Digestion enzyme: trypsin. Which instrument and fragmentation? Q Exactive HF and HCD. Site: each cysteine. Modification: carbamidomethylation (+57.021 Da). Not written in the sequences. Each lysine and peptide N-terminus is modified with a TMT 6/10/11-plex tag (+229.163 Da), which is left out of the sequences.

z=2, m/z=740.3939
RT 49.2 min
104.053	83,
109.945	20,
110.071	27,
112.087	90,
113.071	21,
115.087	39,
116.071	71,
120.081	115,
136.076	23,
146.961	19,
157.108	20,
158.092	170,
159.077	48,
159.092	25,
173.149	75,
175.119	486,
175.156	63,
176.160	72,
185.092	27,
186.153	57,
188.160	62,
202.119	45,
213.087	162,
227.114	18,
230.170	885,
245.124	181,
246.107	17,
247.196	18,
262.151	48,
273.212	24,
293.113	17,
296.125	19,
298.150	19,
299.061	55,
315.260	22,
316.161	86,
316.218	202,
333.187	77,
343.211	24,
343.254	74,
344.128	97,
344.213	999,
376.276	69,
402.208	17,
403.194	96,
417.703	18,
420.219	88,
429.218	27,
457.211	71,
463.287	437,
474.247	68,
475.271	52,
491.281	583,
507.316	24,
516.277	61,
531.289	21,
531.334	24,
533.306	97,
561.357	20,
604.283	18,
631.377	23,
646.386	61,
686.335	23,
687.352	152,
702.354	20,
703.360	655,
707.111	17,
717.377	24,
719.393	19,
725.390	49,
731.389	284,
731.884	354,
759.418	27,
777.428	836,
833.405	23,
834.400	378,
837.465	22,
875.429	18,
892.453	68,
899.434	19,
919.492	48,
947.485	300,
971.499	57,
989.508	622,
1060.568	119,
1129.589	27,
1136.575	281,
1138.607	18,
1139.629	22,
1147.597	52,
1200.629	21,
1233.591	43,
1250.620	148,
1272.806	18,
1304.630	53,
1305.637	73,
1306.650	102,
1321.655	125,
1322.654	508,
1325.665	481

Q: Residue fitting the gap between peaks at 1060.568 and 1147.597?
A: The peaks are 87.029 apart, matching serine (S) with residue mass 87.032.

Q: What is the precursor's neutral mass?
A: Evaluating 2 × (m/z − 1.00728) gives 1478.773 Da.

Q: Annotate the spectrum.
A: 175.119 is y1 | 262.151 is y2 | 333.187 is y3 | 420.219 is y4 | 533.306 is y5 | 646.386 is y6 | 777.428 is y7 | 892.453 is y8 | 989.508 is y9 | 1136.575 is y10 | 344.213 is b1 | 491.281 is b2 | 703.360 is b4 | 834.400 is b5 | 947.485 is b6 | 1060.568 is b7 | 1147.597 is b8 | 157.108 is y1-H2O | 158.092 is y1-NH3 | 245.124 is y2-NH3 | 316.161 is y3-NH3 | 402.208 is y4-H2O | 403.194 is y4-NH3 | 516.277 is y5-NH3 | 759.418 is y7-H2O | 875.429 is y8-NH3 | 971.499 is y9-H2O | 686.335 is b4-NH3 | 1129.589 is b8-H2O | 1200.629 is b9-H2O | 316.218 is a1 | 463.287 is a2 | 919.492 is a6 | 731.389 is parent-H2O^2 | 731.884 is parent-NH3^2 | 159.077 is int. SA | 185.092 is int. PD-CO | 213.087 is int. PD | 246.107 is int. SAS | 344.128 is int. PDM | 457.211 is int. PDMI | 104.053 is imm M | 112.087 is imm R-NH3 | 120.081 is imm F | 230.170 is cleaved tag

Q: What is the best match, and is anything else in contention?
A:
  NFPDMILSASR 0.99

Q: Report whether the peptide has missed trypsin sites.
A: No, none.

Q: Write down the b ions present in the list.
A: b1, b2, b4, b5, b6, b7 and b8.

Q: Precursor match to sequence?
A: The error is -1.5 ppm, given a calculated m/z of 740.3950.